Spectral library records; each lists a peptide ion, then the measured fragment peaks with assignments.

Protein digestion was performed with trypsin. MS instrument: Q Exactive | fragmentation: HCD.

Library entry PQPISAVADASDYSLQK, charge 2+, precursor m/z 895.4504
(129.10, 17) <y_1-18>,(130.09, 9) <y_1-17>,(136.08, 14) <imm(Y)>,(147.11, 12) <y_1>,
(171.15, 12),(175.12, 11),(183.11, 4) <int. IS-18>,(183.15, 53) <int. PI-28>,
(185.09, 4),(198.12, 33) <a_2>,(199.14, 8),(201.12, 6) <int. IS>,
(211.14, 23) <int. PI>,(213.16, 4),(226.12, 100) <b_2>,(240.13, 5),
(242.15, 6) <int. LQ>,(246.15, 4),(257.16, 7) <y_2-18>,(258.15, 13) <y_2-17>,
(261.09, 6),(275.17, 7) <y_2>,(280.17, 10) <int. PIS-18>,(283.10, 8),
(298.18, 19) <int. PIS>,(311.17, 4) <int. SLQ-18>,(323.17, 7) <b_3>,(325.19, 4),
(329.18, 4) <int. SLQ>,(337.15, 5),(339.20, 6) <int. QPI>,(341.22, 5),
(343.23, 12),(351.20, 16),(354.18, 7),(369.21, 23) <int. PISA>,
(382.17, 5),(388.25, 6) <y_3>,(418.21, 7),(424.26, 4),
(436.25, 8) <b_4>,(444.25, 34),(444.59, 9),(445.12, 7),
(446.26, 28),(462.23, 4),(463.23, 4),(468.28, 10) <int. PISAV>,
(475.29, 13) <y_4>,(515.26, 24),(567.26, 5),(584.28, 4),
(638.35, 18) <y_5>,(663.81, 4),(720.34, 5),(840.41, 11) <y_7>,
(877.45, 6),(911.44, 16) <y_8>,(1026.47, 12) <y_9>,(1097.51, 25) <y_10>,
(1196.57, 9) <y_11>,(1267.62, 5) <y_12>,(1354.66, 16) <y_13>,(1564.80, 13) <y_15>
Est. probability: 99%